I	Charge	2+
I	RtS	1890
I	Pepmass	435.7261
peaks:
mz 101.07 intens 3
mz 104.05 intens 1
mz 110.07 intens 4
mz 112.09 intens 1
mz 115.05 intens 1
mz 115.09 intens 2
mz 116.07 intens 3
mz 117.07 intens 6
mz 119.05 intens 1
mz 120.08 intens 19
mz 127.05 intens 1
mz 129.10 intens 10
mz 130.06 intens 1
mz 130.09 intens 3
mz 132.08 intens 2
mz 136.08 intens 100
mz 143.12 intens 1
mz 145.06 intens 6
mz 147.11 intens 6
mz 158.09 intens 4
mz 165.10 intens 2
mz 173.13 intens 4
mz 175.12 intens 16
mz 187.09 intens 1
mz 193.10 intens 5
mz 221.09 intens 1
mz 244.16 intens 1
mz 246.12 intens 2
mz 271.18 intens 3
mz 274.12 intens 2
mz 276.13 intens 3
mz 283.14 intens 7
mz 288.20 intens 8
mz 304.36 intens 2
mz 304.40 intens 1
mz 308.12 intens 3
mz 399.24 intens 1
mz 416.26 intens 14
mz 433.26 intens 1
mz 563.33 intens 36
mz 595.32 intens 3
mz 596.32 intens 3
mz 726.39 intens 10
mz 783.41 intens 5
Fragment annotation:
- y1, 175.12
- y2, 288.20
- y3, 416.26
- y4, 563.33
- y5, 726.39
- y6, 783.41
- b2, 145.06
- b3, 308.12
- y1-NH3, 158.09
- y2-NH3, 271.18
- y3-NH3, 399.24
- b2-H2O, 127.05
- a2, 117.07
- int. GY-CO, 193.10
- int. GY, 221.09
- int. FQ, 276.13
- immonium Q, 101.07
- immonium R-NH3, 112.09
- immonium F, 120.08
- immonium Y, 136.08
Proposed peptide: SGYFQLR
Reliability: 99%
Competing matches: none
Elemental formula: C40H59N11O11; Theoretical neutral mass: 869.4396 Da; Explained intensity: 79%; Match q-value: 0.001; Observed mass: 869.438 Da

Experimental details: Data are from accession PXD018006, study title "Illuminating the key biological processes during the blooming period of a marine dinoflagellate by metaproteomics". Organism of origin: Prorocentrum donghaiense. The digestion used trypsin. The measurements used Q Exactive HF as the mass spectrometer and HCD for fragmentation.